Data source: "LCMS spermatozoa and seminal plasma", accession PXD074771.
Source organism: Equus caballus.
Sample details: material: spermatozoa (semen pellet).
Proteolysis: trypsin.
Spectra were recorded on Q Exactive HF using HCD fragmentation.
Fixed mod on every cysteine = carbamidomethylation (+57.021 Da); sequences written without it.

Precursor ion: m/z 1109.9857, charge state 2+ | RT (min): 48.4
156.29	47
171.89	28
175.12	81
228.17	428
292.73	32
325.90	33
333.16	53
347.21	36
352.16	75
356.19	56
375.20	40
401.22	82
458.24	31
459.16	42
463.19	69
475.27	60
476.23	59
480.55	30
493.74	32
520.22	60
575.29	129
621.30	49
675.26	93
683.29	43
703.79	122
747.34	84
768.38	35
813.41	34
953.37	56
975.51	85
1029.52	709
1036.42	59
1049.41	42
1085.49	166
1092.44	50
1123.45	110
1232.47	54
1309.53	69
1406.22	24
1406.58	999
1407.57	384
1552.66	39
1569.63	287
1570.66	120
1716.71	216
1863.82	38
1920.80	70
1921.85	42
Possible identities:
#1 GIQGFFYPWSCEGDVWDR - 99%
Monoisotopic mass: 2217.9578 Da
Mass error: -0.4 ppm
Intensity explained: 44%
Cleavages seen: 12 of 17
Protein match: Transmembrane protein 190 (TMEM190, A0A3Q2HJ43)
Protein's organism: Equus caballus
Peptide ends: one end was not made by the enzyme
Residues the ladder does not order: G1-Q3, C11-E12, G13-D14, W16-D17
Peaks accounted for:
y1: 175.12
y3: 476.23
y4: 575.29
y6: 747.34
y8: 1036.42
y9: 1123.45
y10: 1309.53
y11: 1406.58
y11^2+: 703.79
y12: 1569.63
y13: 1716.71
y15: 1920.80
b4: 356.19
internal QGF: 333.16
internal GFF: 352.16